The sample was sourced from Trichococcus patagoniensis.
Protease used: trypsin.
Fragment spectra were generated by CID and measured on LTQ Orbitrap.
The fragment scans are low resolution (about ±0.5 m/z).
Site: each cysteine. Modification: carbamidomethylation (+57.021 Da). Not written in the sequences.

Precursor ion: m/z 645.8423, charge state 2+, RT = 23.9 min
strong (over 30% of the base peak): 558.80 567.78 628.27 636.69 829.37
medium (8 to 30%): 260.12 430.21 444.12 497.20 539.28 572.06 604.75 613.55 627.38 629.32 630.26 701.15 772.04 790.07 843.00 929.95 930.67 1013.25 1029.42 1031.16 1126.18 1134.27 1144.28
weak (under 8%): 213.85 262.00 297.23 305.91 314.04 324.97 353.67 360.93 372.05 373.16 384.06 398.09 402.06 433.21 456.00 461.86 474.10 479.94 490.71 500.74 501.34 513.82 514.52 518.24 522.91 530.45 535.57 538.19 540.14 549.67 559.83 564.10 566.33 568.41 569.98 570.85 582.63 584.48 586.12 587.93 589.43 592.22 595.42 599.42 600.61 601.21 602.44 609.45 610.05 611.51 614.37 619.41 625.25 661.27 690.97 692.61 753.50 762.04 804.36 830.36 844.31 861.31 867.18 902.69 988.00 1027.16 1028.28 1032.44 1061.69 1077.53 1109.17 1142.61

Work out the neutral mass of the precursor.
That works out to 1289.670 Da: (m/z − 1.00728) × 2.

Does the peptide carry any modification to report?
Yes, report oxidation on M4.

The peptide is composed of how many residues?
The peptide is 14 residues long.

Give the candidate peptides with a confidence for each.
GVGM[+15.9949]TGEAAAGLIK, almost certain

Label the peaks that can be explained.
636.69 = prec-H2O++; 829.37 = y9+; 558.80 = y12-H2O++; 567.78 = y12++; 1144.28 = b13+; 444.12 = b5-H2O+; 1134.27 = y12+; 1013.25 = b12-H2O+; 430.21 = y4+; 701.15 = b8-H2O+; 1031.16 = b12+; 1126.18 = b13-H2O+; 843.00 = b10-H2O+; 572.06 = y6+; 539.28 = y11++; 790.07 = b9+; 772.04 = b9-H2O+ or y8+; 260.12 = y2+; 360.93 = b4+; 461.86 = b5+; 830.36 = y9+ M+1; 373.16 = y3+; 213.85 = b3+

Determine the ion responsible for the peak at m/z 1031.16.
m/z 1031.16 is assigned as b12+, that is, the first 12 residues (GVGMTGEAAAGL), charge 1+.